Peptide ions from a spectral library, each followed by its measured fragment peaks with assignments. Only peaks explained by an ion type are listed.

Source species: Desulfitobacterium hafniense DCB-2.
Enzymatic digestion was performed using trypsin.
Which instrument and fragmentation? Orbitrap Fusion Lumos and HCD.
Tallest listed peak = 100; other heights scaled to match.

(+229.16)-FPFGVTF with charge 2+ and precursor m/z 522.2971
* 120.082, 63 [imm. F]
* 166.088, 45 [y(1)]
* 230.172, 51 [cleaved tag]
* 267.137, 26 [y(2)]
* 377.243, 74 [b(1)]
* 474.296, 26 [b(2)]
* 621.363, 20 [b(3)]
* 678.388, 100 [b(4)]
Confidence: very high, 99%

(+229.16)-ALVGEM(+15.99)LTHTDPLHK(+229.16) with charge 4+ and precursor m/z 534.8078
* 102.056, 8 [imm. E]
* 110.072, 69 [imm. H]
* 187.073, 9 [int(GE)]
* 230.172, 35 [cleaved tag]
* 239.116, 26 [int(TH)]
* 257.173, 100 [y(2)(2+)]
* 301.210, 21 [b(1)]
* 313.716, 10 [y(3)(2+)]
* 334.110, 9 [int(GEM(+15.99))]
* 336.133, 8 [int(HTD-H2O)]
* 354.144, 22 [int(HTD)]
* 362.243, 41 [y(4)(2+)]
* 376.280, 94 [y(1)]
* 414.296, 53 [b(2)]
* 455.193, 14 [int(THTD)]
* 470.281, 10 [y(6)(2+)]
* 513.340, 91 [y(2)]
* 513.366, 41 [b(3)]
* 529.806, 9 [y(7)-H2O(2+)]
* 538.811, 18 [y(7)(2+)]
* 570.387, 45 [b(4)]
* 589.336, 14 [y(8)(2+)]
* 626.425, 12 [y(3)]
* 671.436, 18 [a(5)]
* 698.367, 10 [b(11)-H2O(2+)]
* 699.431, 77 [b(5)]
* 707.372, 37 [b(11)(2+)]
* 723.478, 54 [y(4)]
* 782.468, 26 [b(6)-CH4SO]
* 838.506, 13 [y(5)]
* 846.467, 24 [b(6)]
* 895.553, 11 [b(7)-CH4SO]
* 939.555, 11 [y(6)]
* 959.552, 9 [b(7)]
* 996.602, 12 [b(8)-CH4SO]
* 1060.600, 11 [b(8)]
Confidence: very high, 99%